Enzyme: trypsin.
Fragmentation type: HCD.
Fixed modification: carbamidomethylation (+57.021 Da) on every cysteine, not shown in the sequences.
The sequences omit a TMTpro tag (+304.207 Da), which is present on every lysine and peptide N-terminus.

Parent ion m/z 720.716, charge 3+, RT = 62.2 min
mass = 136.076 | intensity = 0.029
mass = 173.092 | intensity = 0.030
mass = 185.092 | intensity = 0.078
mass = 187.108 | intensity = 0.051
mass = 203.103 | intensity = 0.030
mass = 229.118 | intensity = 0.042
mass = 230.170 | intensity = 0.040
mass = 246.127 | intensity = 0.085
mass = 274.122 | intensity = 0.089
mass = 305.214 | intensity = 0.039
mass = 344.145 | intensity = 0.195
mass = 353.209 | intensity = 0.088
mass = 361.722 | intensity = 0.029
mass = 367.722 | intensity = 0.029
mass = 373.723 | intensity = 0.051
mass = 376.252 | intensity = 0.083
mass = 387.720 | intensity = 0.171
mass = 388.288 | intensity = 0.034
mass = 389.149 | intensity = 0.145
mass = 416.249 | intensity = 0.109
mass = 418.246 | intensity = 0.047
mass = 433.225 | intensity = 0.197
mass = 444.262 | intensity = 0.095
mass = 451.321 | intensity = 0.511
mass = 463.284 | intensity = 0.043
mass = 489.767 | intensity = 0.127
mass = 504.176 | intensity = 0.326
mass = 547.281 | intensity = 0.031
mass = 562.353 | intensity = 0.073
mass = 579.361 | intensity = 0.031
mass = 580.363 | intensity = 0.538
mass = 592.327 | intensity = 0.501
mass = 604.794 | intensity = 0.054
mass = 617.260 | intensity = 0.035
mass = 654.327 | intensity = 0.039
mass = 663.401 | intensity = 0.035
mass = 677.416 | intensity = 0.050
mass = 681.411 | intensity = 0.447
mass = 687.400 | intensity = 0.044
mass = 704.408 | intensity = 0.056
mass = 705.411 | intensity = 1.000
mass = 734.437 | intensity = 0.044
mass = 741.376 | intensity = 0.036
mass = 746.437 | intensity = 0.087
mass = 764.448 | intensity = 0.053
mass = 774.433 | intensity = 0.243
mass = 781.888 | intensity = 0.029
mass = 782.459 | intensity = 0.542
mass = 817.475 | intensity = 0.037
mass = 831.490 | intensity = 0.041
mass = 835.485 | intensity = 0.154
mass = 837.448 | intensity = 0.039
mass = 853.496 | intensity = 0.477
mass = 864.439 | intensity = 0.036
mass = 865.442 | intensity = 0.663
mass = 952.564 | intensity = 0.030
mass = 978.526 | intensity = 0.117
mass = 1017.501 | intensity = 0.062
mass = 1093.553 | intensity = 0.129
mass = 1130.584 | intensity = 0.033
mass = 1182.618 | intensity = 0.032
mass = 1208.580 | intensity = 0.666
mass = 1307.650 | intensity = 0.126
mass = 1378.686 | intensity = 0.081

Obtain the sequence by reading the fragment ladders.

The precursor has m/z 720.716 and charge 3+, which gives a neutral mass of 2159.126 Da.

y series from the C-terminal end, starting value H2O + H+ (19.018):
y1 451.321: +432.303 = K(+304.21)
y2 580.363: +129.042 = E
y3 681.411: +101.048 = T
y4 782.459: +101.048 = T
y5 853.496: +71.037 = A
y6 952.564: +99.068 = V
y8 1182.618: +230.054 = tentatively D + D
Whole peptide (MH+) minus the last y ion: 977.52 = unidentified residues

Take a proton (1.007) as the start and read the b series from the N-terminus:
b1 376.252: +375.245 = A with the terminal +304.21
b2 463.284: +87.032 = S
b3 592.327: +129.043 = E
b4 705.411: +113.084 = L/I
b5 865.442: +160.031 = C(+57.02)
b6 978.526: +113.084 = L/I
b7 1093.553: +115.027 = D
b8 1208.580: +115.027 = D
b9 1307.650: +99.070 = V
b10 1378.686: +71.036 = A

The matched peptide is ASEICLDDVATTEK, calculated mass 2159.128 Da. Caveat: nothing in these steps tells L from I.

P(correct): 0.99
Peak labels:
mz,ion
173.09,AT internal
185.09,TT-H2O internal
203.10,TT internal
229.12,LD internal
246.13,IC-CO internal
274.12,IC internal
305.21,intact tag
344.15,LDD internal
376.25,b_1
389.15,CLD internal
418.25,y_5-H2O 2+
451.32,y_1
463.28,b_2
504.18,CLDD internal
562.35,y_2-H2O
580.36,y_2
592.33,b_3
663.40,y_3-H2O
677.42,a_4
681.41,y_3
687.40,b_4-H2O
705.41,b_4
764.45,y_4-H2O
782.46,y_4
835.49,y_5-H2O
837.45,a_5
853.50,y_5
865.44,b_5
952.56,y_6
978.53,b_6
1093.55,b_7
1182.62,y_8
1208.58,b_8
1307.65,b_9
1378.69,b_10